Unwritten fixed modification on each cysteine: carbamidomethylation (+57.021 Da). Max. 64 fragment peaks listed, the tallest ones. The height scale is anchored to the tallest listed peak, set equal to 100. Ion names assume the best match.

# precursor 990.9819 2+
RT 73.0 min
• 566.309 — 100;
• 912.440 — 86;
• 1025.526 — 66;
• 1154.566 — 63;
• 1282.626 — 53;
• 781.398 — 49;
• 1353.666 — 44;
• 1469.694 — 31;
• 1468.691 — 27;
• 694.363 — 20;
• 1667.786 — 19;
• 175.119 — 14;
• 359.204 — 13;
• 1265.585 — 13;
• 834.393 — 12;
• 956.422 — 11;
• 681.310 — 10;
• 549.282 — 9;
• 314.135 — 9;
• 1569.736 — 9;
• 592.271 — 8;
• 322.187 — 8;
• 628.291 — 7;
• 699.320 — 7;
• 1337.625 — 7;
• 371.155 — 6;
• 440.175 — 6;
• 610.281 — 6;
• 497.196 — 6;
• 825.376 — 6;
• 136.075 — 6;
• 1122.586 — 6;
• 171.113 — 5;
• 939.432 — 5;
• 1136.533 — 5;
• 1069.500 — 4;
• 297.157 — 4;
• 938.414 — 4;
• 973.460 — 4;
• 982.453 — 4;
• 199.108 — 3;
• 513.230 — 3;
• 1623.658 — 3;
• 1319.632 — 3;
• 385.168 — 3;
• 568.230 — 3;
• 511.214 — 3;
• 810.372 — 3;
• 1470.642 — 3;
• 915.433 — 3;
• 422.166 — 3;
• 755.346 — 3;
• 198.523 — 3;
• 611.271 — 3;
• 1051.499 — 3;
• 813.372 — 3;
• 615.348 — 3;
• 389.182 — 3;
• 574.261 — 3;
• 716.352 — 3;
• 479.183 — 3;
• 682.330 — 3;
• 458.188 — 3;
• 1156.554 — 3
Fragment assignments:
m/z 175.119: y1 +R
m/z 322.187: y2 +F
m/z 566.309: y4 +PF
m/z 694.363: y5 +Q
m/z 781.398: y6 +S
m/z 912.440: y7 +M
m/z 1025.526: y8 +I
m/z 1154.566: y9 +E
m/z 1282.626: y10 +Q
m/z 1353.666: y11 +A
m/z 1468.691: y12 +D
m/z 1569.736: y13 +T
m/z 171.113: b2 +LG
m/z 628.291: b7
m/z 549.282: y4-NH3
m/z 297.157: b4-H2O
m/z 610.281: b7-H2O
m/z 938.414: b10-H2O
m/z 1051.499: b11-H2O
m/z 199.108: internal PT
m/z 314.135: internal PTD
m/z 371.155: internal GPTD
m/z 513.230: internal PTDAQ
m/z 1469.694: y12 M+1
Putative peptide: LGSGPTDAQEIMSQPFFR
Match confidence: secure, 99%
Formula: C87H133N23O28S; Calculated mass: 1979.9411 Da; Precursor error: +4.1 ppm; Explained intensity: 75%; Backbone bonds with an ion: 13 of 17; Protein match: Protein kinase C-like (SMACR_04666, A0A8S8ZTD4); Location: 1064-1081; Taxon: Sordaria macrospora; Neutral mass: 1979.949 Da; Residues whose order the peaks leave open: L1-G2, S3-P5, P15-F16

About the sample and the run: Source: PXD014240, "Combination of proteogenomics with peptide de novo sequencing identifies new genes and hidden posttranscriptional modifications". The sample was taken from Sordaria macrospora. Conditions of this sample: strain: R19027 (wild type); genotype: wild type; genome: PRJNA391581; material: mycelium; time: 7 days; medium: BMM liquid medium; method: trypsin digestion, pH 8. The proteins were cleaved with trypsin.